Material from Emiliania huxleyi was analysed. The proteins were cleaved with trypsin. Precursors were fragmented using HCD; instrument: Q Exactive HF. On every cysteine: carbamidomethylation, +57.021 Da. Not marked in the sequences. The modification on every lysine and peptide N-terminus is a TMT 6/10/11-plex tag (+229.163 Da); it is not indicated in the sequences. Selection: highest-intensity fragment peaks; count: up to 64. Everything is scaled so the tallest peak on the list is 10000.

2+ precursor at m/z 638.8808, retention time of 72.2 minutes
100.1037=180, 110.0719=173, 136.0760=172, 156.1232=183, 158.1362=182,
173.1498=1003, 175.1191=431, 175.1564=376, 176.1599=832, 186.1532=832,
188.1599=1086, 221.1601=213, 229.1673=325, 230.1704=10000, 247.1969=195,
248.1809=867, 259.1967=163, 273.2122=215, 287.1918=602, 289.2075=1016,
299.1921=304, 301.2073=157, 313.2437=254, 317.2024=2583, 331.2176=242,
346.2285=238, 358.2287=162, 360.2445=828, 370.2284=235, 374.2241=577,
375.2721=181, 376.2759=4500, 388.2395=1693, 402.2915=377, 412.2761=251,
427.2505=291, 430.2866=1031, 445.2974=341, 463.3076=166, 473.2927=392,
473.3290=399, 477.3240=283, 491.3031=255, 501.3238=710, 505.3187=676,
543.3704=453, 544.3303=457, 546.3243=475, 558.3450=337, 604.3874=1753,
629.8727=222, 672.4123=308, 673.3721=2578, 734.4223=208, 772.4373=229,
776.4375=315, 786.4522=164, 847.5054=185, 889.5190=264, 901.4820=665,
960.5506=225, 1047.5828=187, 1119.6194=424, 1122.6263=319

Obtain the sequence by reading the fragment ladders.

Precursor m/z = 638.8808, charge = 2+, neutral mass = 1275.747 Da.

y series from the C-terminal end, starting value H2O + H+ (19.018):
y1 376.2759: +357.2581 = K(+229.16)
y2 505.3187: +129.0428 = E
y3 604.3874: +99.0687 = V
y5 776.4375: +172.0501 = possibly D + G (order not shown)
y6 889.5190: +113.0815 = L/I
y7 960.5506: +71.0316 = A
Remainder from the last y ion to MH+: 316.20 = S with the terminal +229.16

Here is the b series, read from the N-terminus and starting from a proton (1.007):
b1 317.2024: +316.1951 = S with the terminal +229.16
b2 388.2395: +71.0371 = A
b3 501.3238: +113.0843 = L/I
b4 558.3450: +57.0212 = G
b5 673.3721: +115.0271 = D
b6 772.4373: +99.0652 = V
b7 901.4820: +129.0447 = E
From the last b ion to the whole peptide (MH+ - H2O): 357.26 = K(+229.16)

The matched sequence, SALGDVEK, has a theoretical mass of 1275.744 Da. The mass differences alone cannot distinguish L from I.

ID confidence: 99%
Fragment ions:
- 230.1704: cleaved tag
- 376.2759: y1
- 317.2024: b1
- 673.3721: b5
- 604.3874: y3
- 388.2395: b2
- 289.2075: a1
- 360.2445: a2
- 501.3238: b3
- 505.3187: y2
- 901.4820: b7
- 473.3290: a3
- 558.3450: b4
- 776.4375: y5
- 889.5190: y6
- 370.2284: b2-H2O
- 772.4373: b6
- 960.5506: y7
- 629.8727: p-H2O^2+